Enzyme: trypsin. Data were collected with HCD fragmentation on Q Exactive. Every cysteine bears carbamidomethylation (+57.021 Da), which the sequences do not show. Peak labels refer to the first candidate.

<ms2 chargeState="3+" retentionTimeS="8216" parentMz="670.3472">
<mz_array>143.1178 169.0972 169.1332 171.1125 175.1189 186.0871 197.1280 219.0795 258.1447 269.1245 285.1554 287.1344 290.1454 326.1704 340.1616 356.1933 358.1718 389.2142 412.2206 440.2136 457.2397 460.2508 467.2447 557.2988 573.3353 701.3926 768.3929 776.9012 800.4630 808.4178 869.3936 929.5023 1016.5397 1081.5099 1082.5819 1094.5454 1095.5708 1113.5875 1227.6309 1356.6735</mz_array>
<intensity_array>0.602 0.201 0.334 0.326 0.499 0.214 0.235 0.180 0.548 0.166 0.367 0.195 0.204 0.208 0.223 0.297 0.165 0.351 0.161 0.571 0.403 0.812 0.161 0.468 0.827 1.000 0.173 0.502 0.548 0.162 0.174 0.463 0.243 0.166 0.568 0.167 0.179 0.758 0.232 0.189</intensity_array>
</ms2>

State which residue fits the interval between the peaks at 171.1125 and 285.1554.
The gap equals 114.0429 and corresponds to asparagine (N), which has a residue mass of 114.0429.

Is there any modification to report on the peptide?
The answer is no.

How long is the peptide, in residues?
19 residues.

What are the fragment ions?
175.1189	y1 +R
290.1454	y2 +D
389.2142	y3 +V
460.2508	y4 +A
573.3353	y5 +L
701.3926	y6 +Q
800.4630	y7 +V
929.5023	y8 +E
1016.5397	y9 +S
1113.5875	y10 +P
557.2988	y10^2
1227.6309	y11 +N
1356.6735	y12 +E
776.9012	y14^2 +PV
171.1125	b2 +AV
285.1554	b3 +N
356.1933	b4 +A
457.2397	b5 +T
1095.5708	y10-H2O
768.3929	y14-NH3^2
440.2136	b5-NH3
143.1178	a2
169.1332	internal-PV-CO
186.0871	internal-NA
197.1280	internal-PV
269.1245	internal-NAT-H2O
287.1344	internal-NAT
326.1704	internal-PVE

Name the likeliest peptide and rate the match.
1. AVNATPVENPSEVQLAVDR (0.99)